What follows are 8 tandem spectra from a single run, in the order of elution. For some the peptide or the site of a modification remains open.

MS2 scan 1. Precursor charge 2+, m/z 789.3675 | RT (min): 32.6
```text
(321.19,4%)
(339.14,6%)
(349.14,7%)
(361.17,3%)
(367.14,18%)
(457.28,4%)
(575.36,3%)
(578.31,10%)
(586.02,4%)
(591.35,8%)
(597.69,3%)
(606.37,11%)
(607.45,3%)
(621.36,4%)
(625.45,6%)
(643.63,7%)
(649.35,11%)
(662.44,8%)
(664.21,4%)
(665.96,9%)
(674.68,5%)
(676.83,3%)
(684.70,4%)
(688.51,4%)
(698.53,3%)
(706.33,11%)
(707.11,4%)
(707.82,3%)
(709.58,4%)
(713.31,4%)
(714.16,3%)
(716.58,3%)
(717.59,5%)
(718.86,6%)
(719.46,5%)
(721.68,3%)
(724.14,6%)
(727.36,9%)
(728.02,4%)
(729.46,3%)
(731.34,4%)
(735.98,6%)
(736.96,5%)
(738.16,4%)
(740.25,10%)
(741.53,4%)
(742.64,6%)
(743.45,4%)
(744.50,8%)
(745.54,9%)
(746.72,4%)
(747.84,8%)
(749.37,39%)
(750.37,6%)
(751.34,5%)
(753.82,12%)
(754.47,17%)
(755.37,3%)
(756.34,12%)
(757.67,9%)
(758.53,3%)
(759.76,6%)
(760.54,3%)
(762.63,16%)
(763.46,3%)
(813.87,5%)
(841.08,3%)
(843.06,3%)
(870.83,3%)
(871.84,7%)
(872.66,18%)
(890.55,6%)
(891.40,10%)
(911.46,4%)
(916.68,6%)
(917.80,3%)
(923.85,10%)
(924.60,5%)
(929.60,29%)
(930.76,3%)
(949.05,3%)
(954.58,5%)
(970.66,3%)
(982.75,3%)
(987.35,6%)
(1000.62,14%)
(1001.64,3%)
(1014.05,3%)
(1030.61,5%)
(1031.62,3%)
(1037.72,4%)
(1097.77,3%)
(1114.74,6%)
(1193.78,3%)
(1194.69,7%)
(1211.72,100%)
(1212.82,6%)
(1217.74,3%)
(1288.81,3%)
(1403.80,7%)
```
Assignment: [+27.9949]-GGSHPNAGPLATEADR (moderate, 80%); GGS[+27.9949]HPNAGPLATEADR (very low, 5%)
Localization is not certain.
Protein: Pleckstrin homology domain containing, family A member 5 (Plekha5, E9Q6H8)
Fragment ions under the best match: y3 at 361.17; y5 at 591.35; y6 at 662.44; y8 at 872.66; y9 at 929.60; y10 at 1000.62; y12 at 1211.72; y12++ at 606.37; b4 at 367.14; b6 at 578.31; b7 at 649.35; b8 at 706.33; b13 at 1217.74; b14 at 1288.81; b15 at 1403.80; y12-NH3 at 1194.69; y13-H2O++ at 665.96; b4-H2O at 349.14; a4 at 339.14; a7 at 621.36; y9 iso1 at 930.76; y10 iso1 at 1001.64; y12 iso1 at 1212.82

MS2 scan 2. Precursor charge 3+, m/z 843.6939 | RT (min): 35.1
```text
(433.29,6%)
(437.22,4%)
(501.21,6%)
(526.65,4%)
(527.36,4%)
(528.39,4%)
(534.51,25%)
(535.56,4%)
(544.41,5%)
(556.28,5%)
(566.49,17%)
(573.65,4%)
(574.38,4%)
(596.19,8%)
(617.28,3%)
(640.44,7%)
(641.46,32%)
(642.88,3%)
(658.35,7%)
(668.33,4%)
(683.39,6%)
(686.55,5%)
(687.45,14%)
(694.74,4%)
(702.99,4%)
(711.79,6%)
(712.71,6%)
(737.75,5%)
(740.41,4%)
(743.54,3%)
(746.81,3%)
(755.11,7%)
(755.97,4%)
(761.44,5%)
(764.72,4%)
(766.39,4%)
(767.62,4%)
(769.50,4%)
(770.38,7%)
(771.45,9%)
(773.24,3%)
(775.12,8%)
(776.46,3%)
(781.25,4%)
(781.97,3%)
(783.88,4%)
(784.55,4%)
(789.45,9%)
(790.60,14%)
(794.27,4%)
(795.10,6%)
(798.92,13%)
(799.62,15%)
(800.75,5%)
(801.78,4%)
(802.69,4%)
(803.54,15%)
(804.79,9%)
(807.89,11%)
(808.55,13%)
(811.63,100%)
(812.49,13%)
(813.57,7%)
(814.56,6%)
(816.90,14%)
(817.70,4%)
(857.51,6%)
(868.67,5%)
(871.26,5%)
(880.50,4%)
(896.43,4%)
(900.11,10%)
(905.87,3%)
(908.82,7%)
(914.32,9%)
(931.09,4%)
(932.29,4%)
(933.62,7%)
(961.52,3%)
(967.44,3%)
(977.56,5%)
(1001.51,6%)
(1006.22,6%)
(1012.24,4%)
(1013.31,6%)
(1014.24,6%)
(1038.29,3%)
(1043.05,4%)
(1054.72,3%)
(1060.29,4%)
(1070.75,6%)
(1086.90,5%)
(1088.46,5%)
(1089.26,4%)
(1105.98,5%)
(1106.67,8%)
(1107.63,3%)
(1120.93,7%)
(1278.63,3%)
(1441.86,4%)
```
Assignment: [+27.9949]-AAFGGSGGRGSSSGGGYSSGSSSYGSGGR (moderate, 70%)
Fragment ions: y5 at 433.29; y6 at 596.19; y8 at 770.38; y9 at 857.51; y10 at 914.32; y11 at 1001.51; y12 at 1088.46; y18++ at 798.92; b9 at 789.45; b16 at 1278.63; b19++ at 808.55; y28-H2O+++ at 804.79; b9-H2O at 771.45; b19-H2O++ at 799.62; y12 iso1 at 1089.26

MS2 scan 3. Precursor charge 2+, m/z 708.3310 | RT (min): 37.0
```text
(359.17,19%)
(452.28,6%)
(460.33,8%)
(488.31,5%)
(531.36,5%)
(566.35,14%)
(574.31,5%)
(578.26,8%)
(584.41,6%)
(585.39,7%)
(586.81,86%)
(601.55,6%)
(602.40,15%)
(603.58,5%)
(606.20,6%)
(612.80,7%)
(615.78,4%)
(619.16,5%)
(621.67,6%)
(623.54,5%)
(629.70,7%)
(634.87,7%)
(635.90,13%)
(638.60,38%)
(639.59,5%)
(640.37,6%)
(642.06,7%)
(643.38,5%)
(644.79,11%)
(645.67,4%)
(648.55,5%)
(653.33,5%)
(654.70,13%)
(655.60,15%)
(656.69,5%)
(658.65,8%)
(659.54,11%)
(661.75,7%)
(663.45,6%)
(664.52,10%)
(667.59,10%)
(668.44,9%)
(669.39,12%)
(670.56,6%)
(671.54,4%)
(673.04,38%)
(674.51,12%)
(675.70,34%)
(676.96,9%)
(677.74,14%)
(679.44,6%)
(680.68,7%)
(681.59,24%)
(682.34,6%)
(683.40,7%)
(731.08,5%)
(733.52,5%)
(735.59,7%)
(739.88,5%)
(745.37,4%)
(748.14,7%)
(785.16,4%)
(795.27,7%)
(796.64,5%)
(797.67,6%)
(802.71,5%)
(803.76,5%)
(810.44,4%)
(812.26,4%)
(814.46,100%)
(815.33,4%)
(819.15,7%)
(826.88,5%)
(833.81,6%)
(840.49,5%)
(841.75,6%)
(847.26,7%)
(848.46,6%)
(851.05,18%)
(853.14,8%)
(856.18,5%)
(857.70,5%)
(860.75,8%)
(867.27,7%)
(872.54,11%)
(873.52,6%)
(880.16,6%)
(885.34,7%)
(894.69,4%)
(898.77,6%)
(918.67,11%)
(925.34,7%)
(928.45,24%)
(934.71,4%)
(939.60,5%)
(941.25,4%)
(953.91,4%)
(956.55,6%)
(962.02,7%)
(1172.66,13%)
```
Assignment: [+27.9949]-SQPFNPDAAQANK (moderate, 80%); S[+27.9949]QPFNPDAAQANK (very low, 5%)
Localization is not certain.
Fragment ions under the best match: y4 at 460.33; y5 at 531.36; y7++ at 359.17; y8 at 814.46; y9 at 928.45; y11 at 1172.66; y11++ at 586.81; b4 at 488.31; b9 at 956.55; a5 at 574.31; y6 or b5 at 602.40; y8 iso1 at 815.33

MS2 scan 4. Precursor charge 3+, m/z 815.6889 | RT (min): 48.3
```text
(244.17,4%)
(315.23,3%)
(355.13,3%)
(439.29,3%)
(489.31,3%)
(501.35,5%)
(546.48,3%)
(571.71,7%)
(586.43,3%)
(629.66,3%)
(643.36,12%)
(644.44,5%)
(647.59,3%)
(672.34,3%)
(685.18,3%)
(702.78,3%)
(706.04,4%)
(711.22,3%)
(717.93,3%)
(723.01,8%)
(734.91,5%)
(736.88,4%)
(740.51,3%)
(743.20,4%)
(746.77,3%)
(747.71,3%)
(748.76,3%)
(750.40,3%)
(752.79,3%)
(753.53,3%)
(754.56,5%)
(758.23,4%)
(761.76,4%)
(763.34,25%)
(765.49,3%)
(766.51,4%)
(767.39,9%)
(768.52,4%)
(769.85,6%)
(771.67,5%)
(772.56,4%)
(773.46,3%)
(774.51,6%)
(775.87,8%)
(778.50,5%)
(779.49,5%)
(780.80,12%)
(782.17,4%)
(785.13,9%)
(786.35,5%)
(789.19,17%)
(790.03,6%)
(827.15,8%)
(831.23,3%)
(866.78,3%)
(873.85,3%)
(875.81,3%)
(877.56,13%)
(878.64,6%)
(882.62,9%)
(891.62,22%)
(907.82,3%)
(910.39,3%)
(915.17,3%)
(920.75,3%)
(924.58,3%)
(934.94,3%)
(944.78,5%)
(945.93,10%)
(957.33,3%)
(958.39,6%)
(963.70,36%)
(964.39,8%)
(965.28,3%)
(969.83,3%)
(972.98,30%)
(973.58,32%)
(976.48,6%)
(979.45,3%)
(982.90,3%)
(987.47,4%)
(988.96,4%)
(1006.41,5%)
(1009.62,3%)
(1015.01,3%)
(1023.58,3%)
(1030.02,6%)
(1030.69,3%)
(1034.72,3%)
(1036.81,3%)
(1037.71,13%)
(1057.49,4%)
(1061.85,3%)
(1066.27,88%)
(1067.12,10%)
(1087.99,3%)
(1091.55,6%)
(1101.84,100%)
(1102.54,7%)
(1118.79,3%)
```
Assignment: DQAGEYEC[+57.0215]SAENDVSFPDVK[+57.0215]K (low, 50%); DQAGEYEC[+57.0215]SAENDVSFPD[+57.0215]VKK (very low, 15%)
Localization is not certain.
Fragment ions under the best match: y5 at 643.36; y7 at 877.56; y8 at 976.48; y9 at 1091.55; y15++ at 891.62; y16++ at 972.98; y17++ at 1037.71; y18++ at 1066.27; y19++ at 1101.84; b2 at 244.17; b14++ at 785.13; y15-H2O++ at 882.62; b14-H2O++ at 775.87; y5 iso1 at 644.44; y7 iso1 at 878.64

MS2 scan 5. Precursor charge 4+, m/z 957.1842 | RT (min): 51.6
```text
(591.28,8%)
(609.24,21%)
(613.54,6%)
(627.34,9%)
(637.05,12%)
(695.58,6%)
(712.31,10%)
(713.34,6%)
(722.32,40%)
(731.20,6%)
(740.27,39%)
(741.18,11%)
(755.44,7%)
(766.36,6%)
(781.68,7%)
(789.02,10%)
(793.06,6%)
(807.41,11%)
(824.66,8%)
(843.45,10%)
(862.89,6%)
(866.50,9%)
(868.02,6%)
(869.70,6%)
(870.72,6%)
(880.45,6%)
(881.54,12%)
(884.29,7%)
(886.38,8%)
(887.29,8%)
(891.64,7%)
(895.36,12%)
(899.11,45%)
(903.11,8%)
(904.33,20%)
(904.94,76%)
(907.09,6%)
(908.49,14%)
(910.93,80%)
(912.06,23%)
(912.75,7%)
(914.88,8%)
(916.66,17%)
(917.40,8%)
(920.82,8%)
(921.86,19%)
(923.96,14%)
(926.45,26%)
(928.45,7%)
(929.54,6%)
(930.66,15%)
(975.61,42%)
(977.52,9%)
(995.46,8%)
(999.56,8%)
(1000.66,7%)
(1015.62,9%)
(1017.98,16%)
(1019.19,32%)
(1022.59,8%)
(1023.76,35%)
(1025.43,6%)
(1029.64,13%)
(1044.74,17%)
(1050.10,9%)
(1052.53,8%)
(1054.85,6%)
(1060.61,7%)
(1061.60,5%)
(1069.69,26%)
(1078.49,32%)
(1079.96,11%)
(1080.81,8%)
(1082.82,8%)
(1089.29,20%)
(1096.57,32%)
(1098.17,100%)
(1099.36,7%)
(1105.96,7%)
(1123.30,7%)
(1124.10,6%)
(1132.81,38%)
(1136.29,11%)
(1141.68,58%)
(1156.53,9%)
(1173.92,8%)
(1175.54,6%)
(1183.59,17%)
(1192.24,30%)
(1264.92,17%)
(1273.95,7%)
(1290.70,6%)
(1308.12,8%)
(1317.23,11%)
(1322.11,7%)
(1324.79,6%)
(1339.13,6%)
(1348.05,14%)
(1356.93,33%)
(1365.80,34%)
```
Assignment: [+27.9949]-GEHSSTLPASTPSYTSGTSPTSLSSLEEDSDSSPSRR (very low, 15%); GEHSS[+27.9949]TLPASTPSYTSGTSPTSLSSLEEDSDSSPSRR (very low, 5%); GEHS[+27.9949]STLPASTPSYTSGTSPTSLSSLEEDSDSSPSRR (very low, 5%)
Localization is not certain.
Fragment ions under the best match: y18++ at 975.61; y19++ at 1019.19; y20++ at 1069.69; y21++ at 1098.17; y22++ at 1141.68; y23++ at 1192.24; y25++ at 1317.23; y26++ at 1365.80; y26+++ at 910.93; b6 at 627.34; b7 at 740.27; b9 at 908.49; b10 at 995.46; b11 at 1096.57; b18++ at 895.36; b6-H2O at 609.24; b10-H2O at 977.52; b11-H2O at 1078.49; b12-H2O at 1175.54; b14++ or b7-H2O at 722.32; b7 iso1 at 741.18

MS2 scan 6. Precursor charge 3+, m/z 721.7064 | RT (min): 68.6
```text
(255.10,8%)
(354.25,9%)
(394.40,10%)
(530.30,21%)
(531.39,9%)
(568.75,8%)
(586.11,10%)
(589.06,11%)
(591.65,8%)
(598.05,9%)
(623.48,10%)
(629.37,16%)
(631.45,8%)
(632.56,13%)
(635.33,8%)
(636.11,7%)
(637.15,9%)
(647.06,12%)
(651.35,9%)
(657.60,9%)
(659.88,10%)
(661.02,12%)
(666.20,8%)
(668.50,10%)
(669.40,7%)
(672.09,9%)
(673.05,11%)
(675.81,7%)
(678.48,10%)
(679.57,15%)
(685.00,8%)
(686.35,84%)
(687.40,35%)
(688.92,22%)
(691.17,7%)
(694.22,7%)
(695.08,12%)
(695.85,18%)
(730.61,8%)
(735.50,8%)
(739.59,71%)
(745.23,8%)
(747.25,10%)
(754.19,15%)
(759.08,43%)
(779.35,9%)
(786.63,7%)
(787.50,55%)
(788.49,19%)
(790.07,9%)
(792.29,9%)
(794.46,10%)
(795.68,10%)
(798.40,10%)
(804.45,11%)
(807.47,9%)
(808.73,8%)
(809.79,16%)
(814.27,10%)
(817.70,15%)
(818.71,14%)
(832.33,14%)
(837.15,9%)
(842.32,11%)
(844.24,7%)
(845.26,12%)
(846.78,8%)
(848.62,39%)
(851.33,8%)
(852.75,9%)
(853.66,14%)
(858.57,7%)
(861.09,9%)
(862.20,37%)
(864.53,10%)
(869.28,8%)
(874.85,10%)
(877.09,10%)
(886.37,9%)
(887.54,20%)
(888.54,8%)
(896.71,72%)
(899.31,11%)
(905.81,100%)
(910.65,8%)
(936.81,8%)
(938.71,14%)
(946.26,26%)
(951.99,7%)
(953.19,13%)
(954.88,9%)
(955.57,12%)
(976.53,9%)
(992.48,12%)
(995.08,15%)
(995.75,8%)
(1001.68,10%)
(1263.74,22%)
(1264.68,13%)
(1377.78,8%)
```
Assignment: [+27.9949]-LLVSSEDYGRDLTGVQNLR (moderate, 80%)
Fragment ions: y4 at 530.30; y5 at 629.37; y6 at 686.35; y7 at 787.50; y7++ at 394.40; y15++ at 862.20; y16++ at 905.81; y17++ at 954.88; b2 at 255.10; b3 at 354.25; b9 at 992.48; b11++ at 632.56; b12++ at 688.92; b13++ at 739.59; b15++ at 817.70; b17++ at 938.71; b18++ at 995.08; b11-H2O++ at 623.48; b14-H2O++ at 759.08; y4 iso1 at 531.39; y6 iso1 at 687.40; y7 iso1 at 788.49

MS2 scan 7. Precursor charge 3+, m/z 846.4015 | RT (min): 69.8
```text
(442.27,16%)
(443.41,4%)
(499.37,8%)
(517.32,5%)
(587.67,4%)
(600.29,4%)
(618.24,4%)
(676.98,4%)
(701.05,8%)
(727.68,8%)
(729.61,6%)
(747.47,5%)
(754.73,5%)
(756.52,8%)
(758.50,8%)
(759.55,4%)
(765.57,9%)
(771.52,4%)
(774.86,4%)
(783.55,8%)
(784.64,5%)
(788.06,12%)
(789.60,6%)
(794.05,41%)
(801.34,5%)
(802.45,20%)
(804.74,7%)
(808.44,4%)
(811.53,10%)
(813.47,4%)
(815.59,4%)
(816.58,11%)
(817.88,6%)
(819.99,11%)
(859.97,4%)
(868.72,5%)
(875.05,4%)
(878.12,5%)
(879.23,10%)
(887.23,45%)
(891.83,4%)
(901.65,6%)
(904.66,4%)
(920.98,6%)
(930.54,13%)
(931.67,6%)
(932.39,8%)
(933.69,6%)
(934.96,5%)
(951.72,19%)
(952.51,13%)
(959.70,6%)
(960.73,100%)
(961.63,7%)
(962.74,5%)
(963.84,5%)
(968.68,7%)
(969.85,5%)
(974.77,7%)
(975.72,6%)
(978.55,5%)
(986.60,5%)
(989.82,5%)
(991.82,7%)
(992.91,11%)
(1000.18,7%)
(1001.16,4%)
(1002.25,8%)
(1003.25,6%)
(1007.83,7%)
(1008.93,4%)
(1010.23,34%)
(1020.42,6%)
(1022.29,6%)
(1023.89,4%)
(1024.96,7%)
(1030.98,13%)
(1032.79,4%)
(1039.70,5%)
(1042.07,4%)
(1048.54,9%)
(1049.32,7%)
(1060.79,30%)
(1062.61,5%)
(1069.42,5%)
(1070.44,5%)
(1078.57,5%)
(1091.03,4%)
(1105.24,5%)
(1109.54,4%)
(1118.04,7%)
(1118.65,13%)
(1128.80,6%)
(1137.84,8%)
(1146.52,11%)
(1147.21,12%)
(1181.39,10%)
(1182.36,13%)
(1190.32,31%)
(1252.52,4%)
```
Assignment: SASGDTVFWGEH[+57.0215]FEFNNLPAVR (low, 45%); SASGDTVFWGEHFE[+57.0215]FNNLPAVR (very low, 25%); SASGDTVFWGE[+57.0215]HFEFNNLPAVR (very low, 5%)
Localization is not certain.
Fragment ions under the best match: y4 at 442.27; y7 at 783.55; y8 at 930.54; y14++ at 887.23; y15++ at 960.73; y16++ at 1010.23; y17++ at 1060.79; y19++ at 1146.52; y20++ at 1190.32; b18++ at 1048.54; b21++ at 1182.36; y13++ or y20+++ at 794.05; b9 or y15-H2O++ at 951.72; y19-H2O++ or b11 at 1137.84; y4 iso1 at 443.41; y7 iso1 at 784.64; y8 iso1 at 931.67

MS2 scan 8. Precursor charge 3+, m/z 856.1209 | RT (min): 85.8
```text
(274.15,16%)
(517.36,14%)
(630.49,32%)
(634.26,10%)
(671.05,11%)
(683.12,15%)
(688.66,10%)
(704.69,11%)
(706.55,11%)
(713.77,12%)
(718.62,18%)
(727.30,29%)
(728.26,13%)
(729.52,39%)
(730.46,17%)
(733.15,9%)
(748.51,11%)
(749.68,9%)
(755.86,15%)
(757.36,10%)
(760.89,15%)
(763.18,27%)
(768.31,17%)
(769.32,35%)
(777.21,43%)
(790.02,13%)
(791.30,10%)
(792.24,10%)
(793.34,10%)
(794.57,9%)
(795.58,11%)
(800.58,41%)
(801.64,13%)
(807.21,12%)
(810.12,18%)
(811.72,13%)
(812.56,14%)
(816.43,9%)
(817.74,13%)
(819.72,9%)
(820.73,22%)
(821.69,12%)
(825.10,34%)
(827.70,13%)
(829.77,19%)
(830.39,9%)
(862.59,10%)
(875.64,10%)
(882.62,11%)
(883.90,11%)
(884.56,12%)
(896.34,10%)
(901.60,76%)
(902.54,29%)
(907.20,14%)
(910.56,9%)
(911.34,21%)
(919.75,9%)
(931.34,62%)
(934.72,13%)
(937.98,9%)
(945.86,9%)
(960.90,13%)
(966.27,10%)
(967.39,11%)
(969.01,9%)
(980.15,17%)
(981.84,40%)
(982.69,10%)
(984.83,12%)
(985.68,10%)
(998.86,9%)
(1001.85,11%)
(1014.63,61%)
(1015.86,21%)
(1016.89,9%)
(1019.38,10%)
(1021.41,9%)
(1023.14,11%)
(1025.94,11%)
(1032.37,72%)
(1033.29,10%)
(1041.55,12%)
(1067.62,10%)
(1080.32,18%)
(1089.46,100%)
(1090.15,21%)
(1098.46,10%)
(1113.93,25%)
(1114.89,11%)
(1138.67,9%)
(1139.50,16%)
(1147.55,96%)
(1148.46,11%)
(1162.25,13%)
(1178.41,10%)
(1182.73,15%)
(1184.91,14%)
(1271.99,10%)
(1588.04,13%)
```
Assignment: GGFKNTTPDELLSAVLTAVLQDVR plus a sodium ion in place of a proton (+21.982 Da), site not determined (high, 90%)
Protein: 3-ketoacyl-CoA thiolase A, peroxisomal (Acaa1a, Q921H8)
Fragment ions: y2 at 274.15; y4 at 517.36; y5 at 630.49; y6 at 729.52; y7 at 800.58; y8 at 901.60; y9 at 1014.63; y11 at 1184.91; y15++ at 825.10; y16++ at 882.62; y17++ at 931.34; y18++ at 981.84; y19++ at 1032.37; y20++ at 1089.46; y21+++ at 769.32; b15++ at 777.21; b18++ at 919.75; b19++ at 969.01; b22++ at 1147.55; b14-H2O++ at 718.62; b18-H2O++ at 910.56; a10 at 1041.55; y6 iso1 at 730.46; y7 iso1 at 801.64; y8 iso1 at 902.54

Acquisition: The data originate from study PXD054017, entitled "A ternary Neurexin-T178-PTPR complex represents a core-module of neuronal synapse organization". The study covers Mus musculus and Rattus norvegicus. Multi-epitope affinity purifications with many antibodies against synaptic proteins, using solubilized mouse brain membranes, were analysed by label-free MS to map trans-synaptic protein networks; IgG and target-knockout APs serve as negative controls. Knockdown of the tetraspanin T178B in cultured neurons tested its role in the Neurexin-T178-PTPR core module. Recorded for this sample: material: brain membrane fraction; treatment: affinity purification with anti-RTN4R; method: Orbitrap Elite, CID top10. Protease used: trypsin. Fragment masses are of low resolution, good to about 0.5 m/z.